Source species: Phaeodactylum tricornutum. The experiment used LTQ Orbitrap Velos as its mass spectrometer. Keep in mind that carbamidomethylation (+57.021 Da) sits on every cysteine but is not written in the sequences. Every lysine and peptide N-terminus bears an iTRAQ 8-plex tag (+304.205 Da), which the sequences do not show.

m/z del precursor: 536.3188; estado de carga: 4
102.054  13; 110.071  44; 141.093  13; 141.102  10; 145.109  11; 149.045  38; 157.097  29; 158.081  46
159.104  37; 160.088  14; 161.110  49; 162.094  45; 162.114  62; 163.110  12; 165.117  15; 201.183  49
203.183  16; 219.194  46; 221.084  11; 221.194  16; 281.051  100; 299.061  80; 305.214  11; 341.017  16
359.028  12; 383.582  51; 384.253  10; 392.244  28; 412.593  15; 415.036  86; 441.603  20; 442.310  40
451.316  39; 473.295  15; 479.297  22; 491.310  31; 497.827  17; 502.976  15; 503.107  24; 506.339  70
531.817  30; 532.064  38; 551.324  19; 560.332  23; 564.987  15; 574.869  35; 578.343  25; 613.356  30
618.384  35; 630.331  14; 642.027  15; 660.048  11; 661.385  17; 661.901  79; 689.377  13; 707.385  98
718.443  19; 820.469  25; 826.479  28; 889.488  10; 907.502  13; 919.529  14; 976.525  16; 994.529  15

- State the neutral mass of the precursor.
  2141.246 Da, the result of (m/z minus 1.00728) times 4.

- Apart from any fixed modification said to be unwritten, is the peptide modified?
  Negative.

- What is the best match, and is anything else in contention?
  * SVSELSSHQKK | confident, 99%

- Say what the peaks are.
  102.054 Imm-E | 110.071 Imm-H | 305.214 tag ion | 383.582 y4³⁺ | 392.244 b1 | 412.593 y5³⁺ | 441.603 y6³⁺ | 442.310 y2²⁺ | 451.316 y1 | 473.295 b2-H2O | 479.297 y7³⁺ | 491.310 b2 | 497.827 y3-NH3²⁺ | 506.339 y3²⁺ | 531.817 parent-H2O⁴⁺ | 532.064 parent-NH3⁴⁺ | 551.324 y9³⁺ | 560.332 b3-H2O | 574.869 y4²⁺ | 578.343 b3 | 618.384 y5²⁺ | 630.331 b9²⁺ | 661.901 y6²⁺ | 689.377 b4-H2O | 707.385 b4 | 718.443 y7²⁺ | 820.469 b5 | 826.479 y9²⁺ | 889.488 b6-H2O | 907.502 b6 | 976.525 b7-H2O | 994.529 b7

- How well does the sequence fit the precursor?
  The calculated m/z is 536.3216, so the error is -5.2 ppm.

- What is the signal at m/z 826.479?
  At m/z 826.479: y9²⁺, corresponding to the last 9 residues (SELSSHQKK), charge 2+.